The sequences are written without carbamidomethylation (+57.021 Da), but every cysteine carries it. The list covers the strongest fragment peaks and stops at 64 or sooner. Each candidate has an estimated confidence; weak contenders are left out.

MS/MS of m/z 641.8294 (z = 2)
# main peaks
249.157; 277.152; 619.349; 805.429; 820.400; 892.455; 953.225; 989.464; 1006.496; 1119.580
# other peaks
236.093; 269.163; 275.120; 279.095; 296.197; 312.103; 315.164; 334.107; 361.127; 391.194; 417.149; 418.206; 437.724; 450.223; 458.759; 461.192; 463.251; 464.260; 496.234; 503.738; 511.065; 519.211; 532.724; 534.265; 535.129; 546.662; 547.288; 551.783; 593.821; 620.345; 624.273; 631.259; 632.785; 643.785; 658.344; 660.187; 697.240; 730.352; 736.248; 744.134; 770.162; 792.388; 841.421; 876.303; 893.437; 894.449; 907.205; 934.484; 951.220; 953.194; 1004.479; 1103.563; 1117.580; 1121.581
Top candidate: YLNSWRPSLF
Conf.: 99%
PTMs: none; Elemental formula: C62H87N15O15; Theoretical neutral mass: 1281.6506 Da; Precursor mass error: -5.0 ppm; Explained intensity: 58%; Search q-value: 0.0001; Measured neutral mass: 1281.644 Da; Order taken from the database: P7-S8
Fragment matches: y4 463.251; y5 619.349; y6 805.429; y7 892.455; y8 1006.496; y9 1119.580; b2 277.152; b3 391.194; b6 820.400; b8 1004.479; b9 1117.580; y7-H2O^2+ 437.724; y8-NH3 989.464; y9-NH3^2+ 551.783; b4-NH3 461.192; b7-H2O^2+ 450.223; a2 249.157; LNS internal 315.164

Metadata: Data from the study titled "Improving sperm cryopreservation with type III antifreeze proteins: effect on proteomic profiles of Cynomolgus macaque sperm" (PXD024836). The sample: organism: Macaca fascicularis; material: sperm. Protein digestion was performed with trypsin. Instrument | timsTOF Pro.